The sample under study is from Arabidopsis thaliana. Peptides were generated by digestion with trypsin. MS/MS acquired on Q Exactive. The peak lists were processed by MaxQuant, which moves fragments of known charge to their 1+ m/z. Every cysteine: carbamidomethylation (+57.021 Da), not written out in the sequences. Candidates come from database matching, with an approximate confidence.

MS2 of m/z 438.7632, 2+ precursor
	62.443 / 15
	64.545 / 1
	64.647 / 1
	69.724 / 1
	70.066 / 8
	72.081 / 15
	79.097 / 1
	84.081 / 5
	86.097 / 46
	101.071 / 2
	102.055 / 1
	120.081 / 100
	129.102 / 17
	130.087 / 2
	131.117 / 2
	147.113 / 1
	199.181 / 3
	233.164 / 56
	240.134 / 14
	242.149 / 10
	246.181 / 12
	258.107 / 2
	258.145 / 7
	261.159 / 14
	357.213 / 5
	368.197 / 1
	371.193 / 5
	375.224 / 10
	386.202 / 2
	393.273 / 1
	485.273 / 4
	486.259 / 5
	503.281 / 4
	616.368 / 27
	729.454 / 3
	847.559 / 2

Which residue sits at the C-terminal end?
V = valine.

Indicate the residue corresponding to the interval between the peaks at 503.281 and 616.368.
The residue matching the gap of 113.087 is leucine or isoleucine (L/I), residue mass 113.084.

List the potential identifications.
FLLQEKV
Est. probability: 0.90

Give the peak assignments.
- immonium F, 120.081
- a2, 233.164
- immonium L/I, 86.097
- y5, 616.368
- immonium V, 72.081
- internal EK-H2O, 240.134
- b2, 261.159
- y2, 246.181
- y3, 375.224
- internal LQ, 242.149
- internal EK, 258.145
- y3-H2O, 357.213
- internal LQE, 371.193
- immonium K-NH3, 84.081
- y4-NH3, 486.259
- b4-NH3, 485.273
- y4, 503.281
- y6, 729.454
- immonium Q, 101.071
- internal QEK, 386.202
- internal QE, 258.107
- immonium E, 102.055

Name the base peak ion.
m/z 120.081: immonium F, the immonium ion of phenylalanine.

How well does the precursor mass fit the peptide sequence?
The calculated value is m/z 438.7631, and the resulting error is +0.2 ppm.